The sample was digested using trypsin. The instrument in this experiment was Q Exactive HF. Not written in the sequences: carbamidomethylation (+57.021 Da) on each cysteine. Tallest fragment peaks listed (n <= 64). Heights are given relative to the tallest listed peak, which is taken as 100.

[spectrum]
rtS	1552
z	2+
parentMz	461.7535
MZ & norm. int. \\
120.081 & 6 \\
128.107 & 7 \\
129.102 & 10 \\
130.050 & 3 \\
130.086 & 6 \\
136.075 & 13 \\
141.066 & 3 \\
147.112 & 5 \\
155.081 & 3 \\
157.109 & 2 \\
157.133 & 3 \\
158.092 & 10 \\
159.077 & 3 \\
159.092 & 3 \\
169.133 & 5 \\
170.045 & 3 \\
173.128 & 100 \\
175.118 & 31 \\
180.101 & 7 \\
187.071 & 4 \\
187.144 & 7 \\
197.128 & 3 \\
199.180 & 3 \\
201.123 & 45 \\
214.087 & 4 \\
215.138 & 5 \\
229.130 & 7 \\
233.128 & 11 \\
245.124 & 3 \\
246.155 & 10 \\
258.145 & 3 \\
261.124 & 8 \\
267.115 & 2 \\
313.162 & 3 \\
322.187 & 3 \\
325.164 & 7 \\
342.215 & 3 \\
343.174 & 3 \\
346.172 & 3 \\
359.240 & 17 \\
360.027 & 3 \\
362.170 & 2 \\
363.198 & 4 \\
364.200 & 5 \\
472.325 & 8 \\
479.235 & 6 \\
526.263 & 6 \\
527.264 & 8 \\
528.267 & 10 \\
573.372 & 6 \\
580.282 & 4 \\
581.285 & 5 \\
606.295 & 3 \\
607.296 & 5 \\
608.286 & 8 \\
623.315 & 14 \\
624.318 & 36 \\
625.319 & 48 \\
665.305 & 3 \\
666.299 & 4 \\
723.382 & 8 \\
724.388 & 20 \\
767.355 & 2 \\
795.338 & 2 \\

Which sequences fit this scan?
#1 TVVPYTSR (confidence 99%)

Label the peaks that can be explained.
Y immonium: 136.075
y1-18: 157.109
y1-17: 158.092
a2: 173.128
y1: 175.118
b2: 201.123
y2-17: 245.124
y3-17: 346.172
internal PYT: 362.170
y3: 363.198
y4: 526.263
y5: 623.315
Further peaks fit a co-eluting peptide: EGRPGEGETLIAR (3+), giving b2 187.071, y2 246.155, b3 343.174, y3 359.240, y4 472.325, y5 573.372